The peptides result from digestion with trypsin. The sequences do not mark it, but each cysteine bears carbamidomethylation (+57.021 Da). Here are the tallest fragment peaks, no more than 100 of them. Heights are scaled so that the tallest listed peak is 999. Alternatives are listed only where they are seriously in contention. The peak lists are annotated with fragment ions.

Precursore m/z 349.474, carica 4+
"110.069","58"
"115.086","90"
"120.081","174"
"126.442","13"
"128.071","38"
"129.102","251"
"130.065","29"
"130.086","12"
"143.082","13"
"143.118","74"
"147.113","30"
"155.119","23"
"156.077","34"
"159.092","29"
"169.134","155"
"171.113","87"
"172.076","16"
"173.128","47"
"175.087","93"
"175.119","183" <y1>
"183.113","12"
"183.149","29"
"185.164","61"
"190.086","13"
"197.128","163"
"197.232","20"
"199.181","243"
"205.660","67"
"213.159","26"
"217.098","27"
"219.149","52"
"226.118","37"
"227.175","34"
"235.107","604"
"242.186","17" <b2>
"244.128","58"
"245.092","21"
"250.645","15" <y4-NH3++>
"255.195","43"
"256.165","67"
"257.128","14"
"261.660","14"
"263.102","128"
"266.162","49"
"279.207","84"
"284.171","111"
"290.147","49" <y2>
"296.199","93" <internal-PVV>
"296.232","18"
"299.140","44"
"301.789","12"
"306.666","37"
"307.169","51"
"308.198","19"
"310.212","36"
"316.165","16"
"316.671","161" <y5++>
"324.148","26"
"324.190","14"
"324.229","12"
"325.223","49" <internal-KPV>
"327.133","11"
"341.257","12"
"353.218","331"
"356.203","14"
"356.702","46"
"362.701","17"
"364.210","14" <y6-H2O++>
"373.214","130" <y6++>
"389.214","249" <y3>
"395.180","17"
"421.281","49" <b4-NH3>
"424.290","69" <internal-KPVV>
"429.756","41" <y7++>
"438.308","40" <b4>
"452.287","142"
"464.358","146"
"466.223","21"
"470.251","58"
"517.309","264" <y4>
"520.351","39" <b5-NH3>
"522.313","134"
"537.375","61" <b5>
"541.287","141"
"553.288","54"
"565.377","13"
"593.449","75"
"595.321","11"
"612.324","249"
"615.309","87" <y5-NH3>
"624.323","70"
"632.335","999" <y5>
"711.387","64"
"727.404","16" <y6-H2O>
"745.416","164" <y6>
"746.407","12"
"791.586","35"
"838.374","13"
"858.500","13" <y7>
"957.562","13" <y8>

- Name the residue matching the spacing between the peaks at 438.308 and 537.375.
  The step is 99.067; valine (V) has residue mass 99.068 and matches it.

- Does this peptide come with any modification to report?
  Yes, deamidation on N8.

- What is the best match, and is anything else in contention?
  IKPVVIIN(+0.98)KVDR, 99%

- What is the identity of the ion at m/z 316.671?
  That's y5++ at m/z 316.671, in other words the last 5 residues (NKVDR), charge 2+.

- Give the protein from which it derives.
  Elongation factor 2 (SMACR_00852, A0A8S9A7J5), residues 153 to 164.

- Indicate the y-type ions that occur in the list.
  y1, y2, y3, y4, y5, y6, y7 and y8.

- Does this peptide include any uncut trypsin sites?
  Yes; the enzyme missed 1, after K9.